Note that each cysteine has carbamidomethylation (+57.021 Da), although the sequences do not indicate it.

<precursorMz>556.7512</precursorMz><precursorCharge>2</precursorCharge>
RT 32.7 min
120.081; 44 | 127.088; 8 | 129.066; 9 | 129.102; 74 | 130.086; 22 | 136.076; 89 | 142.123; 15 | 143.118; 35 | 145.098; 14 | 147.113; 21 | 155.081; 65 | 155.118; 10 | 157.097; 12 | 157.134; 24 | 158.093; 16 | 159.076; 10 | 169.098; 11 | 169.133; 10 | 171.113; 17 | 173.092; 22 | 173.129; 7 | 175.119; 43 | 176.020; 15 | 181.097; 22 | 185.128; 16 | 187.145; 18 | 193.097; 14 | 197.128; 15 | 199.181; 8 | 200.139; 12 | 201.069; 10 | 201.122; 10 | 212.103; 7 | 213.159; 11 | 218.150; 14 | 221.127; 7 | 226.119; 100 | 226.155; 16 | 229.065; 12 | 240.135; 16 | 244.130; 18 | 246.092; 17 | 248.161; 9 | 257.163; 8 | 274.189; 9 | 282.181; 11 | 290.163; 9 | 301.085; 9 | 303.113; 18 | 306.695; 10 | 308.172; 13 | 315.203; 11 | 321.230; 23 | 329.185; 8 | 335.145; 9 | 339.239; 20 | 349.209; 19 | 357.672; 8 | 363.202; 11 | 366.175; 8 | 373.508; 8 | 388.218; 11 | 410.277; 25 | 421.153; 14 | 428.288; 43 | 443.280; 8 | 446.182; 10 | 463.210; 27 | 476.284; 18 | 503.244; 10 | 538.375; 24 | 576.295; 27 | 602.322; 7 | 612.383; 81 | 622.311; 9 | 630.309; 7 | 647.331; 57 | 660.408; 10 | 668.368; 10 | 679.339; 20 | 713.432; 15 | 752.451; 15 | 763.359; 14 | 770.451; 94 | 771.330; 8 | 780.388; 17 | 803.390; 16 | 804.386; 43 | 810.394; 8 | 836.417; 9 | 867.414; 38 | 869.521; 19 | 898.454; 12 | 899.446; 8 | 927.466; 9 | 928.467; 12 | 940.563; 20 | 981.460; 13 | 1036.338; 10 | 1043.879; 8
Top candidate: MNGYAIQCR
Confidence: 0.99
Not ruled out: none close
Molecular formula: C45H73N15O14S2 | Explained intensity: 20% | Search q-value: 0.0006
Annotation: imm Y at 136.076, y5 at 647.331, y1 at 175.119, y7 at 867.414, y4 at 576.295, y3 at 463.210, b3 at 303.113, b2 at 246.092, y1-NH3 at 158.093, y8 at 981.460, b2-NH3 at 229.065, y3-NH3 at 446.182, y6 at 810.394, y5-NH3 at 630.309

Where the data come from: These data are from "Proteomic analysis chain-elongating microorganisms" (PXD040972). Conditions of this sample: organism: Clostridium kluyveri-dominated enrichment culture; material: cell pellet; medium: mineral medium. The protein sample was treated with trypsin for digestion. MS/MS on Q Exactive, fragmentation by HCD.